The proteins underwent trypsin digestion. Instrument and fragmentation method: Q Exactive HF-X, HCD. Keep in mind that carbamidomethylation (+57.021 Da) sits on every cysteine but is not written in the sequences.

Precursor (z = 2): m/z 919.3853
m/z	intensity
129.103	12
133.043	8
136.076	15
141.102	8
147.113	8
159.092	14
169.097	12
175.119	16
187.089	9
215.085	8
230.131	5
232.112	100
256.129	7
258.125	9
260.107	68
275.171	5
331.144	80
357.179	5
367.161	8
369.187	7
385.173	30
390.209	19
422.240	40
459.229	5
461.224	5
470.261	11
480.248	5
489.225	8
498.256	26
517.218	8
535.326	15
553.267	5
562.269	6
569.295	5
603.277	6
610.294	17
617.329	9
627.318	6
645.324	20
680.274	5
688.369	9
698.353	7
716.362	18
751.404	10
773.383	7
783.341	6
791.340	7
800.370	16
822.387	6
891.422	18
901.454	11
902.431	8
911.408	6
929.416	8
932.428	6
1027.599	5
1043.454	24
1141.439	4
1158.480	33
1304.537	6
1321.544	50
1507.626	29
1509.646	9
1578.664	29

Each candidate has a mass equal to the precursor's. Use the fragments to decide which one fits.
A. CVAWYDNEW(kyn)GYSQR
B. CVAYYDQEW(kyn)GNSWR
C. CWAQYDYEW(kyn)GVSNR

A, peptide CVAWYDNEW(kyn)GYSQR.

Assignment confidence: probable, 90%
Ion assignments:
a1	133.04
immonium Y	136.08
immonium W	159.09
y1	175.12
internal AW-CO	230.13
a2	232.11
internal AW	258.13
b2	260.11
b3	331.14
y3	390.21
a4	489.23
b4	517.22
y4	553.27
y5	610.29
y6-NH3	783.34
y6	800.37
y7-H2O	911.41
y7	929.42
y8	1043.45
y9	1158.48
y10	1321.54
y11	1507.63
y12	1578.66